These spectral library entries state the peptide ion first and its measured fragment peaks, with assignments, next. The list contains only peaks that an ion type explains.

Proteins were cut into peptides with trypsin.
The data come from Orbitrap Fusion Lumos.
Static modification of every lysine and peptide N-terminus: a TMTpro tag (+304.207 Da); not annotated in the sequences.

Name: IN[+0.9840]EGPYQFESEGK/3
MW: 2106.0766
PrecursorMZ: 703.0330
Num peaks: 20
277.118 4 internal FE
305.214 14 tag ion
389.180 7 internal PYQ
390.306 5 a1
418.298 17 b1
451.318 22 y1
508.340 53 y2
533.325 18 b2
619.372 5 y3-H2O
634.373 4 a3
637.386 14 y3
662.365 16 b3
701.379 8 b4-H2O
719.388 100 b4
724.415 26 y4
853.459 8 y5
951.511 9 a6
979.505 23 b6
1000.528 7 y6
1107.559 14 b7
Probability: 99%